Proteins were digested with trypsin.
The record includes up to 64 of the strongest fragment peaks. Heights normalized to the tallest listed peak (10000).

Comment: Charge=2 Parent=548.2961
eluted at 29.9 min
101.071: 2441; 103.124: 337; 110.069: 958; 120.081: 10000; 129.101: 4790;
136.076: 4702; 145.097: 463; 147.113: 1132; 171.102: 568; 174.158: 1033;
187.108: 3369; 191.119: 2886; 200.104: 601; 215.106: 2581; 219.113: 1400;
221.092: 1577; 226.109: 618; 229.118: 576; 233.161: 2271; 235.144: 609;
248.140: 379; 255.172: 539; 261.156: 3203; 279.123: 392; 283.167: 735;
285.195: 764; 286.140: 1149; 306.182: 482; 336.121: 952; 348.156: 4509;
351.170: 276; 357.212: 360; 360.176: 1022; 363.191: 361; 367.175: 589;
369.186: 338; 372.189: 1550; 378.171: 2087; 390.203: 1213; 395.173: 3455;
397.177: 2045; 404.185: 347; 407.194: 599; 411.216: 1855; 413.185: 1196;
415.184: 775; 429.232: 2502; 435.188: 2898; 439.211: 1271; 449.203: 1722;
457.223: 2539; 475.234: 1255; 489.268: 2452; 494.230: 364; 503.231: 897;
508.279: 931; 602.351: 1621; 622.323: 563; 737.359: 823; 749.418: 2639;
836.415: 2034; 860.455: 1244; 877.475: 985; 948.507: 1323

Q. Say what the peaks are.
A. 147.113 (y1) | 261.156 (y2) | 390.203 (y3) | 489.268 (y4) | 602.351 (y5) | 749.418 (y6) | 877.475 (y7) | 948.507 (y8) | 219.113 (b2) | 372.189 (y3-H2O) | 860.455 (y7-NH3) | 191.119 (a2) | 101.071 (imm. Q) | 120.081 (imm. F)

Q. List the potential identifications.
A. FAQFIVENK (0.99)